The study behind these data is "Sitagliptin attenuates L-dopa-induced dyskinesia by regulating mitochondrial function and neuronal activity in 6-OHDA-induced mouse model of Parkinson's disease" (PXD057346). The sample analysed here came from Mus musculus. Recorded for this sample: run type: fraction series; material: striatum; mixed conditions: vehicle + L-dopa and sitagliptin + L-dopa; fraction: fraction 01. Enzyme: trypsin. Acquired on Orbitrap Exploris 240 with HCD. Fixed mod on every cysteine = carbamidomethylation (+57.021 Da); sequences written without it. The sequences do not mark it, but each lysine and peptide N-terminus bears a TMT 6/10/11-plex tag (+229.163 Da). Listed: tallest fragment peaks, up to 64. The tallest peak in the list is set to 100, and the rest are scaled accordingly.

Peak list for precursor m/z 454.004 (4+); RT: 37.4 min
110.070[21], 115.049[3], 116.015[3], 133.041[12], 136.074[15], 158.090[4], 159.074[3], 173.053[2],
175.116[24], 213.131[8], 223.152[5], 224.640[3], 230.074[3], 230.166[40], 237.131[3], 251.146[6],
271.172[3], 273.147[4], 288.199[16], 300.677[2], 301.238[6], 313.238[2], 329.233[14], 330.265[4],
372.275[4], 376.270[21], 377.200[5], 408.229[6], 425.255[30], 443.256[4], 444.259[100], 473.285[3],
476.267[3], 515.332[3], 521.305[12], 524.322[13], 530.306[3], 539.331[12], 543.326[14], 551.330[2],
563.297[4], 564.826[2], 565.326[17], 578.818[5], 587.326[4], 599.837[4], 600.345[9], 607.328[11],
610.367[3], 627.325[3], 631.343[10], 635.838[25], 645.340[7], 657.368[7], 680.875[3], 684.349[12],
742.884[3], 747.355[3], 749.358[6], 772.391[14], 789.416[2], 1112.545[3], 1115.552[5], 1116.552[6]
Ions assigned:
* 444.259 = b2
* 230.166 = cleaved tag
* 425.255 = y3
* 635.838 = y9^2
* 175.116 = y1
* 110.070 = H immonium
* 565.326 = b7^2
* 288.199 = y2
* 329.233 = b1
* 543.326 = b3
* 772.391 = b6
* 524.322 = y4
* 133.041 = C(cam) immonium
* 684.349 = y5
* 521.305 = y6^2
* 607.328 = y8^2
* 600.345 = b4
* 213.131 = y3^2
* 657.368 = b5
* 645.340 = b8^2
* 408.229 = y3-NH3
* 251.146 = int(HL)
* 301.238 = a1
* 223.152 = int(HL-CO)
* 578.818 = y7^2
* 587.326 = int(GGDK)
* 158.090 = y1-NH3
* 115.049 = int(GG)
* 271.172 = y2-NH3
* 515.332 = a3
* 530.306 = int(GDK)
* 473.285 = int(DK)
* 237.131 = int(VH)
* 742.884 = y11^2
* 230.074 = int(GGD)
* 627.325 = y9-NH3^2
* 173.053 = int(GD)
Putative peptide: VDVGGDKCVHLR - 99%
PTMs: only the fixed ones; Molecular formula: C72[13C]8H135N21[15N]2O22S; Calculated mass: 1812.0082 Da; Explained intensity: 77%; Bonds covered: 11 of 11; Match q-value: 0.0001; Neutral mass: 1811.987 Da; Order not shown by the fragments: none